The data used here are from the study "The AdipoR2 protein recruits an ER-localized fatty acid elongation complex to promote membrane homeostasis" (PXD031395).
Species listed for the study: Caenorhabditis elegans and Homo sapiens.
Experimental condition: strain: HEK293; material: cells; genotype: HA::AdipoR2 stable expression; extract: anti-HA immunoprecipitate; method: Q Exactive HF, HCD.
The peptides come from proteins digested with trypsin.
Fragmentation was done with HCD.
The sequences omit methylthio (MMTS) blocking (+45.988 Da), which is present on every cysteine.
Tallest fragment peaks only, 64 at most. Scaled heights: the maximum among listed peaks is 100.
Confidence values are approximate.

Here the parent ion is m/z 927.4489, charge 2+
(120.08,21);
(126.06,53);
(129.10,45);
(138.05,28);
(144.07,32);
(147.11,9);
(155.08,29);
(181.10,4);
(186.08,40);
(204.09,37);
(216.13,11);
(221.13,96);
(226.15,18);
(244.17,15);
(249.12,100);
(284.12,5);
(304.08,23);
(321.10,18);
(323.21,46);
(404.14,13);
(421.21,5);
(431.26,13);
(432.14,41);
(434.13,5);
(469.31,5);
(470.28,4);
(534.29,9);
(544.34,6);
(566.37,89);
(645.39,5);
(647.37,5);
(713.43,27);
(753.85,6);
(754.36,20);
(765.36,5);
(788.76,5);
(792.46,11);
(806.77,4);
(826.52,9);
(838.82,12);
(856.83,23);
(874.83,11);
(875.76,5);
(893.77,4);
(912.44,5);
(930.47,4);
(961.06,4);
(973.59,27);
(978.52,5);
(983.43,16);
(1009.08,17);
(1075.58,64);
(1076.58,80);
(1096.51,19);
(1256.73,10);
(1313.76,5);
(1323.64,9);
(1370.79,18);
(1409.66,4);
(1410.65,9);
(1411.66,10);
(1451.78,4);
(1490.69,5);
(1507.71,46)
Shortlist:
1. TFVPGCQPGEFTLGNIK, 99%
Calculated monoisotopic mass: 1852.8852 Da | Mass error: -1.0 ppm | Share of listed intensity explained: 40% | Bond coverage: 10 of 16 | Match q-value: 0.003 | Protein: Neutrophil gelatinase-associated lipocalin (LCN2, P80188) | Protein's organism: Homo sapiens | Measured neutral mass: 1852.883 Da
Annotation: 147.11 is y1, 431.26 is y4, 544.34 is y5, 645.39 is y6, 792.46 is y7, 978.52 is y9, 1075.58 is y10, 1409.66 is y13, 753.85 is y14++, 249.12 is b2, 129.10 is y1-H2O, 221.13 is a2, 284.12 is int. PGE, 304.08 is int. PGC, 432.14 is int. PGCQ, 120.08 is F immonium, 1076.58 is y10 isotope